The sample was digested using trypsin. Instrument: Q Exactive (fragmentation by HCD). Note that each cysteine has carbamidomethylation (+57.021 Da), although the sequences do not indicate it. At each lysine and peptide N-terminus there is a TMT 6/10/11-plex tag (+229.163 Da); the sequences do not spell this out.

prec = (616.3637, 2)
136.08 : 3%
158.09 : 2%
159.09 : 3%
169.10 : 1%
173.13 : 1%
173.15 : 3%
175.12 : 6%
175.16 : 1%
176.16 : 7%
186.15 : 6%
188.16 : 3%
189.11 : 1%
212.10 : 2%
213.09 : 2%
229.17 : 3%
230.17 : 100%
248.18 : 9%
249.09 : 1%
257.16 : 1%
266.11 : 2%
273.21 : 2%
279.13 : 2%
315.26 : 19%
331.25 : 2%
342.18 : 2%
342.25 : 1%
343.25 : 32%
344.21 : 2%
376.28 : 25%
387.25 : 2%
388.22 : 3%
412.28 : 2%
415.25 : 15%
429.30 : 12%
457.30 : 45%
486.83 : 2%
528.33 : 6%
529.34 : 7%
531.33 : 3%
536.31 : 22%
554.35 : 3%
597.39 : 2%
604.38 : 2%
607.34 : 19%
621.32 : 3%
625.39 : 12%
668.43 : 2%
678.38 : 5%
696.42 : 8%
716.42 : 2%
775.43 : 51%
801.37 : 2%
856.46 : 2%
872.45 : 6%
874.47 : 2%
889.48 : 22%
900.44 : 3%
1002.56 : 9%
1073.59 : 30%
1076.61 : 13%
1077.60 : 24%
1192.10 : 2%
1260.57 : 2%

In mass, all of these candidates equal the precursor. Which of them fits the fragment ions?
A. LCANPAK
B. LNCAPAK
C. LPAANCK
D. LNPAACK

D, peptide LNPAACK. b and y ion matches: 4 for A, 7 for B, 6 for C and 13 for D.

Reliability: secure
Labelled peaks:
376.28  y1
536.31  y2
607.34  y3
678.38  y4
775.43  y5
388.22  y5²⁺
889.48  y6
343.25  b1
457.30  b2
554.35  b3
625.39  b4
696.42  b5
856.46  b6
872.45  y6-NH3
315.26  a1
429.30  a2
597.39  a4
668.43  a5
169.10  internal PA
212.10  internal NP
230.17  whole tag